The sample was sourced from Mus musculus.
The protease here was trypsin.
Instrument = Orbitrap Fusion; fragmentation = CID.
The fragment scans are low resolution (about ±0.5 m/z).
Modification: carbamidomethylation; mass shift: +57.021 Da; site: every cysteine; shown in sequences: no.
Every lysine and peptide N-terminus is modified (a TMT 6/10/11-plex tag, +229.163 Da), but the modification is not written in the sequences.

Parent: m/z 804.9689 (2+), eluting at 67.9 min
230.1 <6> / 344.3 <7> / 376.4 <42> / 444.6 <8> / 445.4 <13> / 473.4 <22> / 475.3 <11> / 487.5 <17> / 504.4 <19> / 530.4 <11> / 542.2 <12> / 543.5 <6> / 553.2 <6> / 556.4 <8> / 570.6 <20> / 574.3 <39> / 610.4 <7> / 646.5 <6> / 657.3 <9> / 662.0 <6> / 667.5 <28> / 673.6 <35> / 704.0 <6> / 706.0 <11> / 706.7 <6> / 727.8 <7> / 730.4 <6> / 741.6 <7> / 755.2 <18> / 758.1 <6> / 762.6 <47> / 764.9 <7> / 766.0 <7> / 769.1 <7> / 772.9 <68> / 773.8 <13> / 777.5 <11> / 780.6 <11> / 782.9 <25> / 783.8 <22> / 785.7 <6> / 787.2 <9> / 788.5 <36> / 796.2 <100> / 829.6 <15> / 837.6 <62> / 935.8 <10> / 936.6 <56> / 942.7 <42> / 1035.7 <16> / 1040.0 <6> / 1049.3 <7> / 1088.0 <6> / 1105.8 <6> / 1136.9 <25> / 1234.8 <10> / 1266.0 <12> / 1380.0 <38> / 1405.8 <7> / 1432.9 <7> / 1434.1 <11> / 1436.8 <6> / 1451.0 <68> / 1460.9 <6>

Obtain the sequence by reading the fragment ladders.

Neutral precursor mass: 1607.923 Da, from m/z 804.9689 at charge 2+.

Reading from the C-terminal end, the y series starts at water plus a proton (19.018):
y1 376.4: +357.4 = K(+229.16)
y2 504.4: +128.0 = Q
y3 667.5: +163.1 = Y
y4 780.6: +113.1 = L/I
y5 837.6: +57.0 = G
y6 936.6: +99.0 = V
y7 1035.7: +99.1 = V
y8 1136.9: +101.2 = T
y9 1266.0: +129.1 = E
Mass difference, last y ion to MH+: 342.9 = N with the terminal +229.16

b series read N-terminus first; origin at a proton (1.007):
b1 344.3: +343.3 = N with the terminal +229.16
b2 473.4: +129.1 = E
b3 574.3: +100.9 = T
b4 673.6: +99.3 = V
b? 829.6: +156.0 = a gap that could be R, or G + V
b? 942.7: +113.1 = L/I
b? 1105.8: +163.1 = Y
Going from the last b ion to the whole peptide (MH+ minus water): 485.1 = a gap that could be K(+229.16) + Q

Answer: the peptide is NETVVGLYQK, with calculated mass 1607.929 Da. The ladders do not distinguish L from I.

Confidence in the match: confident, 99%
Interpreted peaks: 376.4 [y(1)], 504.4 [y(2)], 667.5 [y(3)], 780.6 [y(4)], 837.6 [y(5)], 936.6 [y(6)], 1035.7 [y(7)], 1136.9 [y(8)], 1266.0 [y(9)], 344.3 [b(1)], 473.4 [b(2)], 574.3 [b(3)], 673.6 [b(4)], 829.6 [b(6)], 942.7 [b(7)], 1105.8 [b(8)], 487.5 [y(2)-NH3], 762.6 [y(4)-H2O], 556.4 [b(3)-H2O], 445.4 [a(2)], 796.2 [precursor-H2O^2+]